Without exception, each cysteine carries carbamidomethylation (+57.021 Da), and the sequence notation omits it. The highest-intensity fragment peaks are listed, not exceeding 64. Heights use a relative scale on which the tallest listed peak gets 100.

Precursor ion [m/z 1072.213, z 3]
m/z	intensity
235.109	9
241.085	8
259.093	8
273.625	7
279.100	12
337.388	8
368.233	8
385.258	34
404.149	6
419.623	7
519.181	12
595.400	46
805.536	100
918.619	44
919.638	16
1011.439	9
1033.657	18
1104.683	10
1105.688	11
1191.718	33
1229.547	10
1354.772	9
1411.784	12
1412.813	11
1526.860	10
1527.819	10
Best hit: EEYDVFDLIAYASTADGYSADLPLPLPIR, 90%
Mods: none
Calculated monoisotopic mass: 3213.5758 Da
Intensity explained: 81%
Backbone bonds with an ion: 10 of 28
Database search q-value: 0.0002
Order not shown by the fragments: Y3-L8, I9-G17, P23-L24, P25-L26, P27-R29
Explained peaks:
| m/z | ion |
|---|---|
| 235.109 | AY internal |
| 241.085 | b2-H2O+ |
| 259.093 | b2+ |
| 279.100 | YD internal |
| 368.233 | y3-NH3+ |
| 385.258 | y3+ |
| 404.149 | b3-H2O+ |
| 519.181 | b4-H2O+ |
| 595.400 | y5+ |
| 805.536 | y7+ |
| 918.619 | y8+ |
| 1011.439 | b8+ |
| 1033.657 | y9+ |
| 1104.683 | y10+ |
| 1105.688 | y10+ M+1 |
| 1191.718 | y11+ |
| 1354.772 | y12+ |

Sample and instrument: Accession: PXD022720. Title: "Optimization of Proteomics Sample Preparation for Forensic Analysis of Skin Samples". Source organism: Homo sapiens. The study optimizes protein extraction and tryptic digestion of pooled human epidermal skin for forensic proteomics. Conditions compare surfactants (RapiGest vs ProteaseMAX, at two concentrations), digestion time (3 vs 16 hours) and digestion temperature (37 vs 50 °C). The sample: material: epidermal skin (pooled from donors); extract: ProteaseMAX surfactant; time: 16 h trypsin digestion; digestion temperature: 37 °C. Proteins were proteolysed with trypsin. MS/MS acquired on Q Exactive.